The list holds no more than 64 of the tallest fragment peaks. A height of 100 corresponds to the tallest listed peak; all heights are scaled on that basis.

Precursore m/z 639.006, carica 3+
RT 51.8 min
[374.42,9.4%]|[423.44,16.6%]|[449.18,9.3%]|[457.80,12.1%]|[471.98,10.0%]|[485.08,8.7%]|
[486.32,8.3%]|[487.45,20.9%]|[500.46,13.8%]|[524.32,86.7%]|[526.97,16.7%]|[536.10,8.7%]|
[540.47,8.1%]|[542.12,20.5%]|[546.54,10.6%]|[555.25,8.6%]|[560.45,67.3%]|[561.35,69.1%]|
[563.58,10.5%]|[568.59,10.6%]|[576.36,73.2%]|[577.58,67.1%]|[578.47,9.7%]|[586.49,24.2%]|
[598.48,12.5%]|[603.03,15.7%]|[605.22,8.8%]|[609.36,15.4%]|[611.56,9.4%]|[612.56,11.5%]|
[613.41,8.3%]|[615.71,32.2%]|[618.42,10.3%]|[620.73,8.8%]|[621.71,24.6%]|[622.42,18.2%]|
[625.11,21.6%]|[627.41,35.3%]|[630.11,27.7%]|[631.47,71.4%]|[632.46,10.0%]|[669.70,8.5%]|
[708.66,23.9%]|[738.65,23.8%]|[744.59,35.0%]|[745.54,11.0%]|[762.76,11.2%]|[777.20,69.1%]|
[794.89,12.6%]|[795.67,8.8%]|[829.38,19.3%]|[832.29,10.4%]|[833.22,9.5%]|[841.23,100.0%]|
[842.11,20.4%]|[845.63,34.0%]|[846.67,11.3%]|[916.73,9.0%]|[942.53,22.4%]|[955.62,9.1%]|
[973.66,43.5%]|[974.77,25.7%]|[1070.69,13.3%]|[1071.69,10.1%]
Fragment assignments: {"y3": 374.42, "y5": 560.45, "y6": 631.47, "y7": 744.59, "y8": 845.63, "y8^2": 423.44, "y10": 973.66, "y10^2": 487.45, "y14^2": 708.66, "y15^2": 777.20, "y17^2": 841.23, "y17^3": 561.35, "y18^3": 615.71, "b8": 829.38, "b9": 942.53, "b9^2": 471.98, "b10^2": 500.46, "b12^2": 586.49, "b11-H2O^2": 526.97, "y6 iso1": 632.46, "y7 iso1": 745.54, "y8 iso1": 846.67, "y10 iso1": 974.77}
Peptide call: AYGAHNNTLGATLAGEVKK - secure, 99%
Modified residues: none | Molecular formula: C83H135N25O27 | Backbone bonds with an ion: 12 of 18 | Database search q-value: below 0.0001 | Observed mass: 1913.996 Da

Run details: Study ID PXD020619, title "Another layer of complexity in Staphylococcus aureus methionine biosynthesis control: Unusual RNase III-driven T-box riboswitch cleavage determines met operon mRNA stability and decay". The origin of the sample is Staphylococcus aureus subsp. aureus str. Newman. Proteins were subjected to digestion with trypsin. Fragmented by CID. Fragment tolerance: 0.5 m/z.